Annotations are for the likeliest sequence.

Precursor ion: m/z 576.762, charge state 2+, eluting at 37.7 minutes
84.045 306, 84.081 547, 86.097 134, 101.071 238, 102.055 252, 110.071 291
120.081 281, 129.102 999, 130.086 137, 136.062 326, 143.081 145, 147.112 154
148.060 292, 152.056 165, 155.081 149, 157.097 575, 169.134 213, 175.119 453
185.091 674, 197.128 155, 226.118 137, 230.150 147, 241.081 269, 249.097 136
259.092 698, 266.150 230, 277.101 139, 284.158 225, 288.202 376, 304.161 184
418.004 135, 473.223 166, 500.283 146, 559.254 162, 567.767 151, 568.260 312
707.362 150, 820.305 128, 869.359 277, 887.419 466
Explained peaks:
259.092: y2-H2O
185.091: b2
157.097: a2
84.081: imm. K-NH3
84.045: imm. E-H2O
148.060: y1
869.359: y7
102.055: imm. E
266.150: b3-H2O
284.158: b3
473.223: y4
277.101: y2
Possible sequences:
#1 SPVTKS(+79.97)PVEE (fairly high, 90%)
#2 SPVT(+79.97)KSPVEE (very low, 10%)
These differ only in where the modification sits.
Calculated mass: 1151.5111 Da | Explained intensity: 39% | Precursor neutral mass: 1151.509 Da | Peptide ends: one end was not made by the enzyme | Order taken from the database: S1-P2, T4-S6, P7-V8

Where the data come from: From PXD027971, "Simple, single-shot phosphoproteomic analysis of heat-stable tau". The study covers Macaca mulatta and Rattus norvegicus. Sample conditions: material: dorsolateral prefrontal cortex; time: 7 years of age; age group: young; extract: heat-stable fraction, TiO2 phosphopeptide enrichment. Proteolysis was carried out with trypsin. The measurements were made on Q Exactive.